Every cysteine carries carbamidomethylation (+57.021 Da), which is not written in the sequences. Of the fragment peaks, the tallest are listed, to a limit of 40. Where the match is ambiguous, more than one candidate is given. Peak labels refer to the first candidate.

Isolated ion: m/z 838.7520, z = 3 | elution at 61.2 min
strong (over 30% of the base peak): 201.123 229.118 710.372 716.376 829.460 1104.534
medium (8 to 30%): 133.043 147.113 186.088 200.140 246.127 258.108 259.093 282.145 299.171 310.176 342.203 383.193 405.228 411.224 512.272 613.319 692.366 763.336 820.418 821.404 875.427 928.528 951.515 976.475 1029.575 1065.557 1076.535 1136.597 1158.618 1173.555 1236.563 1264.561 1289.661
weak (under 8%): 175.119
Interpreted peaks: y1 +K = 147.11, y2 +Y = 310.18, y3 +T = 411.22, y4 +T = 512.27, y5 +T = 613.32, y6 +P = 710.37, y8 +LQ = 951.52, y9 +N = 1065.56, y10 +A = 1136.60, b2 +DL = 229.12, b3 +L = 342.20, b7 = 875.43, b8 +T = 976.48, b9 +Q = 1104.53, b10 +C = 1264.56, y6-H2O = 692.37, y7-H2O = 820.42, y7-NH3 = 821.40, a2 = 201.12, a9 = 1076.54, a10 = 1236.56, int(AN) = 186.09, int(LAN) = 299.17, imm C(cam) = 133.04
Sequence: DLLFRDDTQCLANLQPTTTYK isolated at M+1 (90%)
Modifications: only the fixed ones
Calculated mass: 2512.2268 Da
Bond coverage: 15 of 20
Observed mass: 2513.234 Da (M+1 peak)
Order taken from the database: D1-L2, F4-D7, L14-Q15
Probable co-eluting peptide: GAEEMETVIPVDVMR (2+, m/z 838.41): y1 = 175.12, b3 = 258.11, y3 = 405.23, y6 = 716.38, y7 = 829.46, y8 = 928.53, y9 = 1029.58, y10 = 1158.62, y11 = 1289.66

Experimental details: The sample was sourced from Equus caballus. The sample: material: dental pulp of cheek tooth; extract: guanidine hydrochloride extract. The proteins were cleaved with trypsin. The spectra were recorded on Q Exactive HF.